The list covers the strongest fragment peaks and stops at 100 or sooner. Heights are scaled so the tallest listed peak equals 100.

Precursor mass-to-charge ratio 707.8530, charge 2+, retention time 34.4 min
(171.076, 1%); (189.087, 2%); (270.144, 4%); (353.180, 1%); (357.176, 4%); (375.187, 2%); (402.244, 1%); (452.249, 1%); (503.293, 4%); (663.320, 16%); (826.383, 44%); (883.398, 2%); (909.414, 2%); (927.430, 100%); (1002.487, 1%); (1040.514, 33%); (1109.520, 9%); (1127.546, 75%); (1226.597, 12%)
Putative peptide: STVSLTYC(+57.02)TGAVR, near certain
Modified residues: carbamidomethylation on C8
Molecular formula: C59H99N17O21S
Precursor mass error: -0.5 ppm
Cleavages seen: 8 of 12
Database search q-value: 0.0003
Measured neutral mass: 1413.691 Da
Residues whose order the peaks leave open: S1-T2, G10-R13
Fragment annotation: 171.076 (b2-H2O) | 189.087 (b2) | 270.144 (b3-H2O) | 357.176 (b4-H2O) | 375.187 (b4) | 402.244 (y4) | 503.293 (y5) | 663.320 (y6) | 826.383 (y7) | 909.414 (y8-H2O) | 927.430 (y8) | 1040.514 (y9) | 1127.546 (y10)

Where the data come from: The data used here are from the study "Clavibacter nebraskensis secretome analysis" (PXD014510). Taxon: Clavibacter nebraskensis NCPPB 2581. Digestion of the proteins employed trypsin. For these measurements the instrument was Q Exactive.